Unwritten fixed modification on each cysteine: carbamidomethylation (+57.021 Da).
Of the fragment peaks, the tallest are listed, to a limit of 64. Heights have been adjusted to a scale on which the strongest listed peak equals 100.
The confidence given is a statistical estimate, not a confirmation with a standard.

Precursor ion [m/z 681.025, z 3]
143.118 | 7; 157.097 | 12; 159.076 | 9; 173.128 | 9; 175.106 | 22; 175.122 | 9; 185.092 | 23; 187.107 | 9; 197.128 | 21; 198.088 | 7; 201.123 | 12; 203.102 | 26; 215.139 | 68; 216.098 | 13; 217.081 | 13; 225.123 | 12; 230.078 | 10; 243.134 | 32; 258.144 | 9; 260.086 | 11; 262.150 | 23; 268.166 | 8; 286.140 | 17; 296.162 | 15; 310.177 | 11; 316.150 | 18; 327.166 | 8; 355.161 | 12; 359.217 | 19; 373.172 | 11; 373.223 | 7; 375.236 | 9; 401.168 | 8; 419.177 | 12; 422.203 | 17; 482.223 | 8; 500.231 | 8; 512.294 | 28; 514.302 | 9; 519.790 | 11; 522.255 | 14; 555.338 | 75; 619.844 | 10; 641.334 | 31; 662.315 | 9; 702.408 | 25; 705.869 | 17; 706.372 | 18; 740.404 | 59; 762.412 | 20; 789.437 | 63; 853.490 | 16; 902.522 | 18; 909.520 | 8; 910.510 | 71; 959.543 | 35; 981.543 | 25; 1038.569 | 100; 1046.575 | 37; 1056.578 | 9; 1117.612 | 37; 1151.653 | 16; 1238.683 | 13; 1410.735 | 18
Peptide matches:
1) TTTN[Deamidated]VLGDSLGAGIVEHLSR (confidence 98%)
Mods: deamidation on N4; Molecular formula: C86H145N25O32; Calculated mass: 2040.0487 Da; Backbone bonds with an ion: 16 of 19; Protein match: Excitatory amino acid transporter 1 (Slc1a3, P56564); Position in protein: 480-499; Precursor neutral mass: 2040.053 Da
Marked peaks:
173.128 int. SL-28
175.106 a2
175.122 y1
185.092 b2-18
201.123 int. SL
203.102 b2
217.081 int. TN[Deamidated]
258.144 int. SLG
260.086 int. GDS
262.150 y2
286.140 b3-18
316.150 int. TN[Deamidated]V
373.172 int. LGDS
375.236 y3
401.168 b4-18
419.177 b4
500.231 b5-18
512.294 y4
519.790 y10^2
619.844 y12^2
641.334 y5
705.869 y14^2
706.372 y14^2 isotope
740.404 y6
762.412 y15^2
853.490 y7
910.510 y8
981.543 y9
1038.569 y10
1151.653 y11
1238.683 y12
1410.735 y14

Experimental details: Sample origin: Mus musculus. Recorded for this sample: genotype: wild type. Protease: trypsin. Fragmentation: HCD; instrument: Q Exactive Plus.